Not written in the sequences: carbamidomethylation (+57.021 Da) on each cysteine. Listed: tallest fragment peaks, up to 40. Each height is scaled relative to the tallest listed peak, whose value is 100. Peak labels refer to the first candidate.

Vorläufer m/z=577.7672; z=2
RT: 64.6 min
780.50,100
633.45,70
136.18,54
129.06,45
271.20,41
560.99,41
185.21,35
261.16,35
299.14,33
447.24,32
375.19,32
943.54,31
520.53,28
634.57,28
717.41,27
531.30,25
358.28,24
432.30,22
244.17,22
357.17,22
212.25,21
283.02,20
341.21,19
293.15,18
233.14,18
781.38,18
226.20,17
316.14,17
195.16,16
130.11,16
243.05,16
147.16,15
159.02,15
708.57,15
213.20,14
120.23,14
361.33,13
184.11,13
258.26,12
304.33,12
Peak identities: 147.16 y1+ +K, 261.16 y2+ +N, 447.24 y3+ +W, 633.45 y5+ +GE, 780.50 y6+ +F, 943.54 y7+ +Y, 212.25 b2+ +NP, 375.19 b3+ +Y, 708.57 b6+ +FGE, 129.06 y1-H2O+, 244.17 y2-NH3+, 195.16 b2-NH3+, 357.17 b3-H2O+, 358.28 b3-NH3+, 184.11 a2+, 120.23 immonium F, 136.18 immonium Y, 159.02 immonium W, 634.57 y5+ 13C, 781.38 y6+ 13C
Proposed peptide: NPYFGEWNK 0.99
Modifications: none
Chemical formula: C55H71N13O15
Calculated monoisotopic mass: 1153.5193 Da
Bonds covered: 6 of 8
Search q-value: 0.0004
Source protein: Probable ABC transporter-binding protein DR_1571 (DR_1571, Q9RU24)
Observed mass: 1153.520 Da
Stretches of unproven order: N1-P2, G5-E6

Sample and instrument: Digested with trypsin. Peptide fragmentation: HCD. The fragment scans are low resolution (about ±0.5 m/z).